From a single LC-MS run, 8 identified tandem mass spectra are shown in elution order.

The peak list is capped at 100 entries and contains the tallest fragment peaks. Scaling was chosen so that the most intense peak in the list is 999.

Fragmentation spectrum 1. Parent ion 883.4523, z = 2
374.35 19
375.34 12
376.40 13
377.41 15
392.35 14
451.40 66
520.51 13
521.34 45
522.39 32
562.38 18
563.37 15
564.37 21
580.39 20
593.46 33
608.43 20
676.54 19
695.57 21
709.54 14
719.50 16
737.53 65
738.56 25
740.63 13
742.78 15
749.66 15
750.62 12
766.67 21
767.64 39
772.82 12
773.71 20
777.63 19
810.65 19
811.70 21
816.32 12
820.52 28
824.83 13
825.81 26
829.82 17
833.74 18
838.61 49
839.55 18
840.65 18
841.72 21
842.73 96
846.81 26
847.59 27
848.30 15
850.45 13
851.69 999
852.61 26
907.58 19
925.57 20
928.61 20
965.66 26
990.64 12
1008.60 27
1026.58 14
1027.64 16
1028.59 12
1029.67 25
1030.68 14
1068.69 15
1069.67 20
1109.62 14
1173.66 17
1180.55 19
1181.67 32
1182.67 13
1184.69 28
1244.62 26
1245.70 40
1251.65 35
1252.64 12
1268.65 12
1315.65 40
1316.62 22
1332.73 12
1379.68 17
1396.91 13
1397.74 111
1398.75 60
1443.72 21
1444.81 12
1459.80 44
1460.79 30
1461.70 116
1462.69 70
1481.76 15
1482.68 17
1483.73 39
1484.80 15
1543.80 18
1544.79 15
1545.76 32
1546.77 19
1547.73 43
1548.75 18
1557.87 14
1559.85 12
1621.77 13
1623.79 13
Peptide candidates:
1. (itraq8)-SESETSTM(ox)AAK(itraq8)	90%
Protein match: Uncharacterized protein RGD1308601_predicted (Ark2n, A6KMV4) | Order not shown by the fragments: S1-E2, S6-M8
Ions assigned:
451.40,y1
737.53,b4
838.61,b5
521.34,b2
1315.65,b10
1245.70,y9
593.46,y3
522.39,y2
820.52,b5-H2O
1008.60,b7-H2O
1244.62,b9
738.56,b4 M+1
1029.67,y7
1316.62,b10 M+1
608.43,b3
928.61,y6
580.39,a3
839.55,b5 M+1
1030.68,y7 M+1

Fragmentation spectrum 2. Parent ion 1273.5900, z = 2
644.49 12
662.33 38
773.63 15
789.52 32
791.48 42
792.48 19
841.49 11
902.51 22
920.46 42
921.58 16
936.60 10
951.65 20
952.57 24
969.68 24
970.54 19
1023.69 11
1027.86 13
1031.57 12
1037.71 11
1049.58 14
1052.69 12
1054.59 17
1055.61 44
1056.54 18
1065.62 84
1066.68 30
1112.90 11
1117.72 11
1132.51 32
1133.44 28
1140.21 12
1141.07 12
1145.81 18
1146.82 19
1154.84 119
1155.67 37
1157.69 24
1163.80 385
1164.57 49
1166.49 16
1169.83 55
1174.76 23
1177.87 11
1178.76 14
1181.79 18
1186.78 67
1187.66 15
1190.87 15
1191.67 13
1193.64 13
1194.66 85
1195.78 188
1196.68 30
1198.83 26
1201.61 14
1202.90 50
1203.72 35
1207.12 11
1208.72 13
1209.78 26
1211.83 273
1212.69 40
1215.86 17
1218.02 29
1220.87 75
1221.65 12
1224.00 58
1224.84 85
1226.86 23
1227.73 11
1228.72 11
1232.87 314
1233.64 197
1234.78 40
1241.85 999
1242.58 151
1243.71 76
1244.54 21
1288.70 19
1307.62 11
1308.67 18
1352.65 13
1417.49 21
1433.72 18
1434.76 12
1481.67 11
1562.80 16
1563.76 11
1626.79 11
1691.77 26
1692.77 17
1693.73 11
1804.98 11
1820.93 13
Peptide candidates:
1. (itraq8)-ARQEFEERM(ox)EEESQSQGR	90%
Order not shown by the fragments: A1-E4, F5-E6, R8-E10, S13-R18
Ions assigned:
1194.66,b7
1065.62,b6
791.48,y7
920.46,y8
662.33,y6
789.52,b4
1066.68,b6 M+1
902.51,y8-H2O
792.48,y7 M+1
921.58,y8 M+1

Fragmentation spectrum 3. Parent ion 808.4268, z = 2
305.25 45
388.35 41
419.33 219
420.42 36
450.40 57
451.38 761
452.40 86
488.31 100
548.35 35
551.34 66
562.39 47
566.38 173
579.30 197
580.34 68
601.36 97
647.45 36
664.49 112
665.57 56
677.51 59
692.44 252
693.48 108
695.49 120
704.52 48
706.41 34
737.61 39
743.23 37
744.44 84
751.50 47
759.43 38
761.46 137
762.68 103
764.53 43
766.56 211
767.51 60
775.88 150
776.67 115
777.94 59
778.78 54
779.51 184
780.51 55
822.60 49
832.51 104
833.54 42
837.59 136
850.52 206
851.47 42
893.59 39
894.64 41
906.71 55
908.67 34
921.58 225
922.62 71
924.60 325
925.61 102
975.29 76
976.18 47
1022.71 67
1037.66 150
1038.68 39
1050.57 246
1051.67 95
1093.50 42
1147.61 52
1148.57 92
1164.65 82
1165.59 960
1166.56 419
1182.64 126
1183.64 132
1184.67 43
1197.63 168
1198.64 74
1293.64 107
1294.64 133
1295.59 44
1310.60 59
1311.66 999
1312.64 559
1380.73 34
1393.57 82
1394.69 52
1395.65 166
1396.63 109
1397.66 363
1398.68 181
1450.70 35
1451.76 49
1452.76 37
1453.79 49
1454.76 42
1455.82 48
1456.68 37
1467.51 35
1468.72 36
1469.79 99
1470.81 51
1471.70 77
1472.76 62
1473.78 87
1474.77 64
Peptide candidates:
1. (itraq8)-NC(cam)LSAAEDK(itraq8)	99%
Order not shown by the fragments: none
Ions assigned:
1165.59,b8
451.38,y1
1166.56,b8 M+1
924.60,y6
692.44,b3
1050.57,b7
921.58,b6
419.33,b1
766.56,y4
850.52,b5
579.30,b2
779.51,b4
566.38,y2
1197.63,y8
1037.66,y7
761.46,b4-H2O
837.59,y5
695.49,y3
664.49,a3
693.48,b3 M+1
832.51,b5-H2O
925.61,y6 M+1
1051.67,b7 M+1
1148.57,b8-NH3
452.40,y1 M+1
1198.64,y8 M+1
922.62,b6 M+1
580.34,b2 M+1
551.34,a2
767.51,y4 M+1
677.51,y3-H2O
780.51,b4 M+1
1147.61,b8-H2O
562.39,b2-NH3
751.50,a4
851.47,b5 M+1
1038.68,y7 M+1
893.59,a6
420.42,b1 M+1
548.35,y2-H2O

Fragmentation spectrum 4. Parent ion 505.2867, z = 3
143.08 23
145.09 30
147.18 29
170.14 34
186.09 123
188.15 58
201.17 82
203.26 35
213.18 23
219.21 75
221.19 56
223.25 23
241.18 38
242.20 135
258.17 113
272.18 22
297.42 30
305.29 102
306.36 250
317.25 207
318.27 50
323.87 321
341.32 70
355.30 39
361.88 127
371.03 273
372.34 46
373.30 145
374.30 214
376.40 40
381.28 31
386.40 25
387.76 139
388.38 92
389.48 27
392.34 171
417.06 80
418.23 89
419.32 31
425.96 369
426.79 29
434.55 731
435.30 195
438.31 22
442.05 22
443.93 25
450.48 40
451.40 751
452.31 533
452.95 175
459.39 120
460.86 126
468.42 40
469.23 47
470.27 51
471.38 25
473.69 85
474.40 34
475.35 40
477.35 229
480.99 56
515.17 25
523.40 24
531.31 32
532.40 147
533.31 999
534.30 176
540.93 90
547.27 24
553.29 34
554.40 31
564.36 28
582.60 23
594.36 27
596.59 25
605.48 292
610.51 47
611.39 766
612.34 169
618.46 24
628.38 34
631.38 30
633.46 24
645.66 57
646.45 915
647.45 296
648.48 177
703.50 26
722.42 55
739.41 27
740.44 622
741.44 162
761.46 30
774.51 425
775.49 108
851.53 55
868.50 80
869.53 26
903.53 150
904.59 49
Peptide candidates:
1. (itraq8)-EVLQEC(cam)K(itraq8)	99%
Protein match: Protein Dr1 (Dr1, Q5XI68) | Order not shown by the fragments: none
Ions assigned:
533.31,b2
646.45,b3
611.39,y2
451.40,y1
434.55,y4++
740.44,y3
774.51,b4
425.96,y4-H2O++
323.87,b3++
647.45,b3 M+1
371.03,y3++
306.36,y2++
534.30,b2 M+1
612.34,y2 M+1
741.44,y3 M+1
903.53,b5
387.76,b4++
775.49,b4 M+1
540.93,y6++
868.50,y4
722.42,y3-H2O
904.59,b5 M+1
594.36,y2-NH3
869.53,y4 M+1
618.46,a3

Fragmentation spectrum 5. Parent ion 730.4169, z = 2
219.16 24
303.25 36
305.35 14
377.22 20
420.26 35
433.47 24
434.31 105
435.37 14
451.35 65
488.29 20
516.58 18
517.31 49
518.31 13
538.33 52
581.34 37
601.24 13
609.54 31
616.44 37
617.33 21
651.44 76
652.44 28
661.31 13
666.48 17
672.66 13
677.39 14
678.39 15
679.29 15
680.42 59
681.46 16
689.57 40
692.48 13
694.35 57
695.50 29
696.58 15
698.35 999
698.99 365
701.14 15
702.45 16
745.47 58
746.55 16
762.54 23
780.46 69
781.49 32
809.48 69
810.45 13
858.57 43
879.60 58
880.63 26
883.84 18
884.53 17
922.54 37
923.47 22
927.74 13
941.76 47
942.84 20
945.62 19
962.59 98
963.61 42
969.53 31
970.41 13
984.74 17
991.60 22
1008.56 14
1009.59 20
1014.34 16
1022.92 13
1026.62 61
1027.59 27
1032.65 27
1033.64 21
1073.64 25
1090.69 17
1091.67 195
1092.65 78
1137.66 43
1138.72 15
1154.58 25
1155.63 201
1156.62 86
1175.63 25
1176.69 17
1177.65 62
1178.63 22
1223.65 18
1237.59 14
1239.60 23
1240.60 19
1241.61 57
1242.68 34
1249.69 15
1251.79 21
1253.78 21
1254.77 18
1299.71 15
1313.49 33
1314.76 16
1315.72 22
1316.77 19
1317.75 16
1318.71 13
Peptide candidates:
1. (itraq8)-EM(ox)VELSK(itraq8)	90%
Order not shown by the fragments: none
Ions assigned:
434.31,b1
651.44,y3
780.46,y4
809.48,b4
451.35,y1
1026.62,y6
680.42,b3
879.60,y5
538.33,y2
922.54,b5
581.34,b2
1027.59,y6 M+1
880.63,y5 M+1
762.54,y4-H2O
923.47,b5 M+1
991.60,b6-H2O
681.46,b3 M+1
435.37,b1 M+1
810.45,b4 M+1

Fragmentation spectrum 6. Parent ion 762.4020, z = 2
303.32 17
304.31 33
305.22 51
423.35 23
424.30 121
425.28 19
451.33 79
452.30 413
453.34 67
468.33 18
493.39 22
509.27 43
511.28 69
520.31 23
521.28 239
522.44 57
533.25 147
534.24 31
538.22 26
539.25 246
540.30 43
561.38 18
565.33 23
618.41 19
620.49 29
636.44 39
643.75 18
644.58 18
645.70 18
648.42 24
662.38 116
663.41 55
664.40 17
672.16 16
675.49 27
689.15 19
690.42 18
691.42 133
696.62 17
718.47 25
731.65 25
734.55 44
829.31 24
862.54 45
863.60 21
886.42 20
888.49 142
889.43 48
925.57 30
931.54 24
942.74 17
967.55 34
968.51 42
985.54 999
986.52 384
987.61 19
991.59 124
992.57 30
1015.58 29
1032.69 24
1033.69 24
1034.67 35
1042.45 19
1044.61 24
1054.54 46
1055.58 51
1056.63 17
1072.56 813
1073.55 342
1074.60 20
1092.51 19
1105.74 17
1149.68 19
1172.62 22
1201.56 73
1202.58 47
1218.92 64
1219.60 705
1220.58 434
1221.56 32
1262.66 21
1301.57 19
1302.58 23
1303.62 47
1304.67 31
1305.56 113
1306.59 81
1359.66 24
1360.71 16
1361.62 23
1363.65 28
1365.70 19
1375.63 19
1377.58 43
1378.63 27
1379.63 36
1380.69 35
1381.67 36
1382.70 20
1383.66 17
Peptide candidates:
1. (itraq8)-FSPPEETGLSR	99%
Order not shown by the fragments: P4-E5, T7-L9, S10-R11
Ions assigned:
985.54,y9
1072.56,y10
452.30,b1
986.52,y9 M+1
1073.55,y10 M+1
539.25,b2
521.28,b2-H2O
533.25,y5
888.49,y8
991.59,b6
424.30,a1
662.38,y6
511.28,a2
453.34,b1 M+1
522.44,b2-H2O M+1
663.41,y6 M+1
1055.58,y10-NH3
889.43,y8 M+1
1054.54,y10-H2O
862.54,b5
540.30,b2 M+1
968.51,y9-NH3
636.44,b3
967.55,y9-H2O
534.24,y5 M+1
992.57,b6 M+1
493.39,y9++
1262.66,b9
863.60,b5 M+1
1056.63,y10-NH3 M+1

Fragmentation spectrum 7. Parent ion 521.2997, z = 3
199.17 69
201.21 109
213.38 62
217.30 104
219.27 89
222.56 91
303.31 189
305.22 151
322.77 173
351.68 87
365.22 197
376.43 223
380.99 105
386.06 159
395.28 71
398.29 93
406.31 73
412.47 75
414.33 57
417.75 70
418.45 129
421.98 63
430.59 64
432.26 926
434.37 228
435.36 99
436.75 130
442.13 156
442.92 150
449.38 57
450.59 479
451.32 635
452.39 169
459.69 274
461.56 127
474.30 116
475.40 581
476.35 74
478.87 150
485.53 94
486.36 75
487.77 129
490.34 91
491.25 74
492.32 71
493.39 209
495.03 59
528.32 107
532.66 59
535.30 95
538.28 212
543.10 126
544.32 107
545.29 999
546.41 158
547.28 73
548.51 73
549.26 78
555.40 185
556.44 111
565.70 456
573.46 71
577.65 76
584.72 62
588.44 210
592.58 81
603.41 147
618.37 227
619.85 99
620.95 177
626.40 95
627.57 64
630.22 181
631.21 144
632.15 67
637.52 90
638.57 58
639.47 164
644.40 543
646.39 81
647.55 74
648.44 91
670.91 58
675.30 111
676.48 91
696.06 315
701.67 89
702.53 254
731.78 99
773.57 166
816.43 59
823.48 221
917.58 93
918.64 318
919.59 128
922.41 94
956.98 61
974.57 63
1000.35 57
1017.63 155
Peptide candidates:
1. (itraq8)-AVLNSEVLEQR	99%
Protein match: Shootin-1 (Shtn1, A0MZ67) | Order not shown by the fragments: A1-V2, Q10-R11
Ions assigned:
545.29,y4
432.26,y3
475.40,b2
644.40,y5
565.70,b8++
918.64,b6
702.53,b4
588.44,b3
303.31,y2
322.77,y5++
773.57,y6
546.41,y4 M+1
1017.63,b7
487.77,y8++
919.59,b6 M+1
528.32,y4-NH3
476.35,b2 M+1
395.28,b5++
974.57,y8
414.33,y3-H2O

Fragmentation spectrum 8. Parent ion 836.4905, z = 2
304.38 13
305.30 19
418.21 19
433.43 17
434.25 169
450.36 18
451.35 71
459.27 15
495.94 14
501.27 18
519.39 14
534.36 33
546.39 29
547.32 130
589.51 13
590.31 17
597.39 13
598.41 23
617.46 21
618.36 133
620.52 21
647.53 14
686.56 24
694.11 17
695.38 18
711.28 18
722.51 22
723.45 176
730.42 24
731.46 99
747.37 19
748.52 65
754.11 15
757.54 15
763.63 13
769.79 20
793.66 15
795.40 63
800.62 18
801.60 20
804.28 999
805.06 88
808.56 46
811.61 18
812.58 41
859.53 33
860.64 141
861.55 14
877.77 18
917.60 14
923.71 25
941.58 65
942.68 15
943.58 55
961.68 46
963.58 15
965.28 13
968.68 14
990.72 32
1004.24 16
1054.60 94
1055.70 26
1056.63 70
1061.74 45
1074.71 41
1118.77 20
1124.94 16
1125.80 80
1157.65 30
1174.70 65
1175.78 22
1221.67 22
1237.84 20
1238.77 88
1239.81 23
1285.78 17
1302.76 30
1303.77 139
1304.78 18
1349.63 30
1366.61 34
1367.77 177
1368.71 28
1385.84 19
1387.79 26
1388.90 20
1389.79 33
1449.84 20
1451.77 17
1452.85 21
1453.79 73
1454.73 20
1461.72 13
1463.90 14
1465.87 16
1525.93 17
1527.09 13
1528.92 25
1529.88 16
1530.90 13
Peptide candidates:
1. (itraq8)-ELALETLM(ox)K(itraq8)	99%
Protein match: Nucleolar complex protein 4 homolog (Noc4l, Q5I0I8) | Order not shown by the fragments: none
Ions assigned:
434.25,b1
860.64,b5
618.36,b3
547.32,b2
731.46,b4
1054.60,y6
1238.77,y8
1125.80,y7
451.35,y1
1056.63,b7-H2O
941.58,y5
795.40,y4-NH3
943.58,b6-H2O
961.68,b6
1074.71,b7
812.58,y4
1055.70,y6 M+1
598.41,y2
1239.81,y8 M+1
1221.67,b8
942.68,y5 M+1
861.55,b5 M+1

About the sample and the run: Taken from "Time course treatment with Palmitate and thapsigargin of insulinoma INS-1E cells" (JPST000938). Organism: Rattus rattus. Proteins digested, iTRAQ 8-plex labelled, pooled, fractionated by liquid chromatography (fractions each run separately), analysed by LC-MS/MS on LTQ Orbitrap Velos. Sample details: material: INS-1E insulinoma cells; strain: INS-1E. The digestion used trypsin. Run on LTQ Orbitrap Velos, fragmented with CID. Fragments were measured at unit resolution, so match them within 0.5 m/z.